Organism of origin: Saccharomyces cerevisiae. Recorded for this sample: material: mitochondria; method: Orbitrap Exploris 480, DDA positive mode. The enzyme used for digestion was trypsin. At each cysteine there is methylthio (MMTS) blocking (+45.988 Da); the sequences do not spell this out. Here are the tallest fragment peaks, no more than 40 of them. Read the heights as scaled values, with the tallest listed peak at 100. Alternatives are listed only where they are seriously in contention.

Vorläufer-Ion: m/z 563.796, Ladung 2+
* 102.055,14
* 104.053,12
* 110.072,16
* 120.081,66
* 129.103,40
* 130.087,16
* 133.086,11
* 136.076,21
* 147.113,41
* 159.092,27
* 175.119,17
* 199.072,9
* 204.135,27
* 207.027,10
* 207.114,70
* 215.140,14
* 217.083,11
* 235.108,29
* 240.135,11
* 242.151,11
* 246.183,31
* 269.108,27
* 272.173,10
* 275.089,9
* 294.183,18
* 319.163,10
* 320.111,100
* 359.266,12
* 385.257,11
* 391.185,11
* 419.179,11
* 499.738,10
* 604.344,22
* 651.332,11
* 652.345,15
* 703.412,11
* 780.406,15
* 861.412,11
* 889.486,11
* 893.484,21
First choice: SFLQLEDFK
Assignment confidence: 0.90
Other candidates: nothing close
Molecular formula: C53H79N11O16
Calculated mass: 1125.5706 Da
Matched intensity: 36%
Bond coverage: 4 of 8
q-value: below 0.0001
Species: Saccharomyces cerevisiae
Observed mass: 1125.577 Da
Residues the ladder does not order: S1-F2, L3-Q4, L5-D7
Fragment matches: 147.113: y1, 294.183: y2, 651.332: y5, 235.108: b2, 129.103: y1-H2O, 130.087: y1-NH3, 207.114: a2, 102.055: immonium E, 120.081: immonium F